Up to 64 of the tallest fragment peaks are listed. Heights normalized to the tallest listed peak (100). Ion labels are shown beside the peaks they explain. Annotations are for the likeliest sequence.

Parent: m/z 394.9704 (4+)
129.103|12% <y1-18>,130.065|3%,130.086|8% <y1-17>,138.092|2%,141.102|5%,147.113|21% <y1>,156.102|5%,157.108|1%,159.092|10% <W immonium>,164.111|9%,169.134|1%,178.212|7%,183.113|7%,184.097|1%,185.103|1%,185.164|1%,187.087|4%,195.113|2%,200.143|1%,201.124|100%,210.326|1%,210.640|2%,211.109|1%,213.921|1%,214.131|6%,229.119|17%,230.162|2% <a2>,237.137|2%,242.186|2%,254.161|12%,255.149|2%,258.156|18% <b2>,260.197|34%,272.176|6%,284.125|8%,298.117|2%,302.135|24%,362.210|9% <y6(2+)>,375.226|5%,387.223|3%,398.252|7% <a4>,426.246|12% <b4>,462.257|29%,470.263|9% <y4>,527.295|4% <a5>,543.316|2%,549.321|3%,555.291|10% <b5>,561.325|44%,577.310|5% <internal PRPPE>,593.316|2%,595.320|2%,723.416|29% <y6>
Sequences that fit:
1. RTPAEWIPRPPEK | 0.99
Mass error: +0.2 ppm | Intensity explained: 30% | Bonds covered: 6 of 12 | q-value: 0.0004 | Precursor neutral mass: 1575.852 Da | Order not fixed by the main ion series: R1-T2, P3-A4, W6-I7, P8-R9, P10-E12

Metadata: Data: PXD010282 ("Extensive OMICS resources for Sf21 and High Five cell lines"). Organisms in this study: Spodoptera frugiperda and Trichoplusia ni. Experimental condition: strain: High Five; material: cells; extract: tryptic peptides, high pH reversed-phase prefractionated; method: MaxQuant Andromeda peak list, HCD FTMS. enzyme=trypsin. Processing: isotope clusters collapsed and converted to charge 1; other peaks left as measured.